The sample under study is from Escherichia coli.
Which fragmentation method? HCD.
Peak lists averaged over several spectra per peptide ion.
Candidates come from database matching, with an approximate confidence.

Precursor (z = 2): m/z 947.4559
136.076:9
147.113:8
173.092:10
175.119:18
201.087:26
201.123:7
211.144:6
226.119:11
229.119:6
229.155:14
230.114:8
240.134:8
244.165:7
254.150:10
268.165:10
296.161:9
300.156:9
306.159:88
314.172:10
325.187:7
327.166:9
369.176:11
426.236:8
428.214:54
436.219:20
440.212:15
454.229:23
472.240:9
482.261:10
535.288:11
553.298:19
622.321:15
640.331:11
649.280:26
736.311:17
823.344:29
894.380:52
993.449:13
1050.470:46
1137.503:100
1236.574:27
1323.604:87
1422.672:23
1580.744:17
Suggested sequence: EAIGTVSVSGVASSPMDMR (near certain)
Molecular formula: C77H132N22O29S2
Theoretical neutral mass: 1892.8972 Da
Intensity explained: 72%
Source protein: Uncharacterized protein YhcN (yhcN, P64614)
Protein positions: 35-53
Identified fragments: 173.092 [a2]; 175.119 [y1]; 201.087 [b2]; 201.123 [internal TV]; 296.161 [b3-H2O]; 306.159 [y2]; 314.172 [b3]; 454.229 [b5-H2O]; 472.240 [b5]; 553.298 [b6-H2O]; 640.331 [b7-H2O]; 649.280 [y5]; 736.311 [y6]; 823.344 [y7]; 894.380 [y8]; 993.449 [y9]; 1050.470 [y10]; 1137.503 [y11]; 1236.574 [y12]; 1323.604 [y13]; 1422.672 [y14]; 1580.744 [y16]